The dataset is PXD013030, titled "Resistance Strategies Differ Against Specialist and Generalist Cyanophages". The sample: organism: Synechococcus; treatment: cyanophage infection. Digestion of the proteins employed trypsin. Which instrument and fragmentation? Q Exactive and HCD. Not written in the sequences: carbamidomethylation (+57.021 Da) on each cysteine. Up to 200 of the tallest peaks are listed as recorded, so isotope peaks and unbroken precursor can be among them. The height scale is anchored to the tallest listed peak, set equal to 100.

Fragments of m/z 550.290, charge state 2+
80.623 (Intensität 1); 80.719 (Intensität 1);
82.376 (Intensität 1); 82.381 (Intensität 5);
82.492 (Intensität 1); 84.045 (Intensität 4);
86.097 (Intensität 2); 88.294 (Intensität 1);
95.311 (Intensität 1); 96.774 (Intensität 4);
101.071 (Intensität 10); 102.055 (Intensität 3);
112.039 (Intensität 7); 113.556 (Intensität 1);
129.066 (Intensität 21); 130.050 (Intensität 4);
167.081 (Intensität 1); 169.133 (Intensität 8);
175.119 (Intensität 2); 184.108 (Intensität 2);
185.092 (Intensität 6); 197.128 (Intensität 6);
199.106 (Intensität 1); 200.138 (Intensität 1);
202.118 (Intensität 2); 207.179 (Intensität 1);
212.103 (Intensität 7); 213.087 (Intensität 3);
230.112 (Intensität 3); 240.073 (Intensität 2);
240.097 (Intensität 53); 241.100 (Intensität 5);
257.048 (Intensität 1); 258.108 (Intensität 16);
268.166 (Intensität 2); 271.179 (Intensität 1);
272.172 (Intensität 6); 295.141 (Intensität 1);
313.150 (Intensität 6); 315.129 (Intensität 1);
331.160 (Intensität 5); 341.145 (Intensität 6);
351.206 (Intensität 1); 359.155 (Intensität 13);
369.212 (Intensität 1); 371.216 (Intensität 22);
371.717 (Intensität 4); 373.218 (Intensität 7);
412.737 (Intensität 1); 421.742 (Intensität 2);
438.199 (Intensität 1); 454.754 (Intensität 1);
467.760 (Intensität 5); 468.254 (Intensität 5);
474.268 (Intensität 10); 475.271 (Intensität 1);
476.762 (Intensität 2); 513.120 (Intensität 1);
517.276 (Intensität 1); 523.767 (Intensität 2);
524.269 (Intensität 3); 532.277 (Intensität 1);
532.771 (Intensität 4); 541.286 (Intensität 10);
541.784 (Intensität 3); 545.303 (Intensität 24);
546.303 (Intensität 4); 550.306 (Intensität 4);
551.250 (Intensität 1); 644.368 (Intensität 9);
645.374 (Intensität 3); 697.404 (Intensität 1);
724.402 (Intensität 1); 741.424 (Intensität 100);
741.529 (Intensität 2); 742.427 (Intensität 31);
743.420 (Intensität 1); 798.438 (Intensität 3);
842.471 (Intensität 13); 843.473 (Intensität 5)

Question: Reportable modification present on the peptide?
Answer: Yes, report acetylation on the N-terminus.

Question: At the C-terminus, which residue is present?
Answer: The residue is arginine (R).

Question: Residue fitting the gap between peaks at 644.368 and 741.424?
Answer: The spacing comes out at 97.056. That corresponds to proline (P), residue mass 97.053.

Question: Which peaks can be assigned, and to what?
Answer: {"175.119": "y1 +R", "272.172": "y2 +P", "373.218": "y3 +T", "474.268": "y4 +T", "545.303": "y5 +A", "644.368": "y6 +V", "741.424": "y7 +P", "371.216": "y7 2+", "842.471": "y8 +T", "421.742": "y8 2+", "130.050": "b1 +[Acetyl]-S", "258.108": "b2 +Q", "359.155": "b3 +T", "724.402": "y7-NH3", "412.737": "y8-H2O 2+", "476.762": "y9-H2O 2+", "240.097": "b2-H2O", "341.145": "b3-H2O", "438.199": "b4-H2O", "102.055": "a1", "230.112": "a2", "331.160": "a3", "541.286": "precursor-H2O 2+", "169.133": "internal PV-CO", "197.128": "internal PV", "199.106": "internal TP", "268.166": "internal PVA", "369.212": "internal TPVA", "84.045": "imm. Q-NH3", "101.071": "imm. Q", "241.100": "b2-H2O isotope", "371.717": "y7 2+ isotope", "475.271": "y4 isotope", "541.784": "precursor-H2O 2+ isotope", "546.303": "y5 isotope", "645.374": "y6 isotope", "742.427": "y7 isotope", "843.473": "y8 isotope"}

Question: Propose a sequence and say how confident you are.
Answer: [Acetyl]-SQTPVATTPR (99%)

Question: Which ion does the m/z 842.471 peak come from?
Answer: The ion y8 accounts for m/z 842.471: the last 8 residues (TPVATTPR), charge 1+.